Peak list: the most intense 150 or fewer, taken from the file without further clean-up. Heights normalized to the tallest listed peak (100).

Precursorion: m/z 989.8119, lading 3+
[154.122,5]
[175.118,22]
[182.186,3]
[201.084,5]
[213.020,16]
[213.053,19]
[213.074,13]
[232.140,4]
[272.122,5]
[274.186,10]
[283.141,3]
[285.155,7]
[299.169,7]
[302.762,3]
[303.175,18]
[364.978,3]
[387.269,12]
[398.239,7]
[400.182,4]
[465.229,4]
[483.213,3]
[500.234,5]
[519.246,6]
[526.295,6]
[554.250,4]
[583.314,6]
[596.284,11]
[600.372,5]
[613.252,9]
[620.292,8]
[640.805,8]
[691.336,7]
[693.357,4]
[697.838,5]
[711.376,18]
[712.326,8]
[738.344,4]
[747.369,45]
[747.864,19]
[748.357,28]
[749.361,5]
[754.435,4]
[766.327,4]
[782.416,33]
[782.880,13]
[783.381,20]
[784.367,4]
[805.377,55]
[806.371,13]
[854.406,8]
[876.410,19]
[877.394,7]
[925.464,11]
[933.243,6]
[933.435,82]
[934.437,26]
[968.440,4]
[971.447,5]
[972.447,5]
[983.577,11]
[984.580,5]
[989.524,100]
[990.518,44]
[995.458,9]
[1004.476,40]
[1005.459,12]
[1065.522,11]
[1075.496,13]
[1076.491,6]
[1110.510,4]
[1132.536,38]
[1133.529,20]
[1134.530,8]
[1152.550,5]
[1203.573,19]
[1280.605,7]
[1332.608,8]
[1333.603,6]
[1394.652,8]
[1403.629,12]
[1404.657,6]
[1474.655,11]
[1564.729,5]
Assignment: LGGAVQGGAAPDASGANVAAEAGAAGAGGATTDAGR
Confidence in the match: 99%
Other possibilities: nothing close
PTMs: none
Molecular formula: C119H195N41O48
Precursor mass error: +2.0 ppm
Cleavages seen: 27 of 35
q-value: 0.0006
From protein: Uncharacterized protein (CHLRE_07g344450v5, A0A2K3DKW0)
Position in protein: 158-193
Taxon: Chlamydomonas reinhardtii
Stretches of unproven order: L1-A4, G8-A9, P11-A13, G15-A16, T32-D33
Peak assignments: 175.12 y1, 201.08 internal AE, 232.14 y2, 272.12 internal AAE, 285.16 internal VQG, 299.17 b4, 303.18 y3, 398.24 b5, 519.25 y5, 526.30 b6, 583.31 b7, 620.29 y6, 691.34 y7, 693.36 b9-H2O, 711.38 b9, 748.36 y8, 749.36 y8 iso1, 782.42 b10, 805.38 y9, 876.41 y10, 933.44 y11, 934.44 y11 iso1, 1004.48 y12, 1065.52 b13, 1075.50 y13, 1076.49 y13 iso1, 1132.54 y14, 1152.55 b14, 1203.57 y15, 1280.61 b16, 1332.61 y16, 1333.60 y16 iso1, 1394.65 b17, 1403.63 y17, 1474.66 y18

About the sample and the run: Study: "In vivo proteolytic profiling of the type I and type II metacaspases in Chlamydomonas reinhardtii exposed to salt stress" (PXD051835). Species: Chlamydomonas reinhardtii. Conditions of this sample: material: cells; extract: N-terminal peptides enriched by strong cation exchange; mix: wild type (light label) and metacaspase mutant (heavy label). Cleaved with trypsin. MS instrument: Q Exactive HF | fragmentation: HCD.